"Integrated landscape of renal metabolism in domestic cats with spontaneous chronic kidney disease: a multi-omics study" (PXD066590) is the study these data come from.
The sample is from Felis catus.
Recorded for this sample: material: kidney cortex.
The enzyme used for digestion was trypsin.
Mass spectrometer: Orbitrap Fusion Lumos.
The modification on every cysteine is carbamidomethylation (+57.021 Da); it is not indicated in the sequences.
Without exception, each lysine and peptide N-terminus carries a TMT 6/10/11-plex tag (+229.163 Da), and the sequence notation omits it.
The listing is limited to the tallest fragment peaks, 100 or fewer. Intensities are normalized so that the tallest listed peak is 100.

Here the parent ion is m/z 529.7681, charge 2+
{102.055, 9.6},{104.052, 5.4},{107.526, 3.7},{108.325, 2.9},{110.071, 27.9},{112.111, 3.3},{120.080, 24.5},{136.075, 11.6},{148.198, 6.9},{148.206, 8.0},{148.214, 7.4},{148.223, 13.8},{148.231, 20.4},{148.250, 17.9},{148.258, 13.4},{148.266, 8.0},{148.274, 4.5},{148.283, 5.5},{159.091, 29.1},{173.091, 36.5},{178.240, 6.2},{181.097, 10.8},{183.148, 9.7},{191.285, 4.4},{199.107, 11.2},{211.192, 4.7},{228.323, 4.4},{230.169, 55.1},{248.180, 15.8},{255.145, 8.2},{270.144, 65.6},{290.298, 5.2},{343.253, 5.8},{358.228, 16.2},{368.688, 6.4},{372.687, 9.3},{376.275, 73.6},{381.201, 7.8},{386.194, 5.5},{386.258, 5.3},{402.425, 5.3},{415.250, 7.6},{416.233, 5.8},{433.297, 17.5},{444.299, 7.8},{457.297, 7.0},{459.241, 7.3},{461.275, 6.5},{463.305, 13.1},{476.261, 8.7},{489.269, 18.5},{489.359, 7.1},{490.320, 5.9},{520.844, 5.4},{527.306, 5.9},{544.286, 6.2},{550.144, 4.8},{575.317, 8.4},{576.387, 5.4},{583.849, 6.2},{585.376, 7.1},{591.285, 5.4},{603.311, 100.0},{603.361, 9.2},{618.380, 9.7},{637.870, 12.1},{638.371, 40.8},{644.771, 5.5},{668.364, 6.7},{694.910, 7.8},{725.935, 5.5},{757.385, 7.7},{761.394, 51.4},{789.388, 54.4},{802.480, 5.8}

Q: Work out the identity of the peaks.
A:
ion	m/z
b(3)	603.311
y(3)	270.144
whole tag	230.169
b(4)	789.388
a(4)	761.394
y(2)	173.091
W immonium	159.091
b(2)	489.269
b(1)	358.228
a(3)	575.317
a(2)	461.275
M immonium	104.052

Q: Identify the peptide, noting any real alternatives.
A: QMNWPPG (confidence 85%)

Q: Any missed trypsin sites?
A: Count: 0.

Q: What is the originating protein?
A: Histidine triad nucleotide binding protein 1 (HINT1, A0ABI7YCM6), residues 137 to 143; the same sequence is also encoded elsewhere (other genes: 1).

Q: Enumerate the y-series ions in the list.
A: y2 and y3.

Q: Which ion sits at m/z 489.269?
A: m/z: 489.269 | Ion: b(2) | Description: the first 2 residues (QM), charge 1+